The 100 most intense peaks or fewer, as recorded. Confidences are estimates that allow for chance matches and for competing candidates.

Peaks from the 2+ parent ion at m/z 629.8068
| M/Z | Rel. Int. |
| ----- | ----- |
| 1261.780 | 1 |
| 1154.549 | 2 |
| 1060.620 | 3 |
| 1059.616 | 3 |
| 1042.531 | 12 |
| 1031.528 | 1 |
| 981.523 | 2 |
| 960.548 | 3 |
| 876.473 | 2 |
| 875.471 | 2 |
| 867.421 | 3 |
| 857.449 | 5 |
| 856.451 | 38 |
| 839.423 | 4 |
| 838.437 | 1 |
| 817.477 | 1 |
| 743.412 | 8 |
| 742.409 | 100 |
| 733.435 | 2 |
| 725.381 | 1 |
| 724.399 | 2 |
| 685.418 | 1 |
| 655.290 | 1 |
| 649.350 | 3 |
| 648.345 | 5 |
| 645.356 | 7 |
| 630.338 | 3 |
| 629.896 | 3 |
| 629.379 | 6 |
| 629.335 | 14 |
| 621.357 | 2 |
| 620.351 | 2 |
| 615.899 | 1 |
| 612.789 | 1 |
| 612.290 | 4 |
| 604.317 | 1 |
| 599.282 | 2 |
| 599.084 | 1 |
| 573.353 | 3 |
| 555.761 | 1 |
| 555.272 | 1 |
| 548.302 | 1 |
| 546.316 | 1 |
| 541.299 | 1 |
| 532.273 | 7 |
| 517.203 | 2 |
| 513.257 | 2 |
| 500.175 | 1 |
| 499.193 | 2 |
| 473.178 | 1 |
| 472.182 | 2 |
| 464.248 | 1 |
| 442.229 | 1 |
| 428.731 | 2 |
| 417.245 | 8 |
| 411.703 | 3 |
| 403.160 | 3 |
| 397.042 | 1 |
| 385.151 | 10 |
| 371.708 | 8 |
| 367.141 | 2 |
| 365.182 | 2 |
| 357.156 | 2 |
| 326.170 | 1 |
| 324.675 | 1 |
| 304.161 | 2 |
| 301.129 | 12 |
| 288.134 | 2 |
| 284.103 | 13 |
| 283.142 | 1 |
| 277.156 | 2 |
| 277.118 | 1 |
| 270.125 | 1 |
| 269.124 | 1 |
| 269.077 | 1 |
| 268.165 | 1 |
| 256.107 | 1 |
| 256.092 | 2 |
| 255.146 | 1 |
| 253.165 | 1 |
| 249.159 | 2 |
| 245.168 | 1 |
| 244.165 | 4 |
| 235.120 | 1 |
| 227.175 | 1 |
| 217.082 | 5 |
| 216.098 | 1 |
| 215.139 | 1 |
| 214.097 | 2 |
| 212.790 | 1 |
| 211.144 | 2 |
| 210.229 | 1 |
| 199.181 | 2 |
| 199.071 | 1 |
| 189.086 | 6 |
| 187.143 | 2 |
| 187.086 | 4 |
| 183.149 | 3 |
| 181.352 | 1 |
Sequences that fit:
#1 DTWNPLDLER (99%)
Mods: none | Theoretical neutral mass: 1257.5990 Da | Mass error: +0.1 ppm | Cleavages seen: 7 of 9 | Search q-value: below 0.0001 | Species: Chaetomium thermophilum | Order not fixed by the main ion series: D1-T2, E9-R10
Matched peaks:
* 183.149 = int PL-CO
* 189.086 = a2
* 199.071 = b2-H2O
* 211.144 = int PL
* 217.082 = b2
* 270.125 = int TW-H2O
* 288.134 = int TW
* 301.129 = int WN
* 304.161 = y2
* 326.170 = int PLD
* 371.708 = y6(2+)
* 385.151 = b3-H2O
* 403.160 = b3
* 417.245 = y3
* 428.731 = y7(2+)
* 499.193 = b4-H2O
* 500.175 = b4-NH3
* 513.257 = y8-NH3(2+)
* 517.203 = b4
* 532.273 = y4
* 645.356 = y5
* 724.399 = y6-H2O
* 725.381 = y6-NH3
* 742.409 = y6
* 743.412 = y6+i
* 838.437 = y7-H2O
* 839.423 = y7-NH3
* 856.451 = y7
* 857.449 = y7+i
* 1042.531 = y8
Probable second peptide in the scan: IRYNTIGGVNGPLVVLDNVKFPK (4+), giving y2 244.165, b5 648.345, b8 875.471, y8 960.548, y9 1059.616

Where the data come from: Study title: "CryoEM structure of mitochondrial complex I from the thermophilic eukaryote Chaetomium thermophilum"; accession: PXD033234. The origin of the sample is Thermochaetoides thermophila. The sample: material: purified mitochondrial complex I. Protein cleavage by trypsin. The fragmentation method was HCD, and the measurements were made on Orbitrap Fusion Lumos.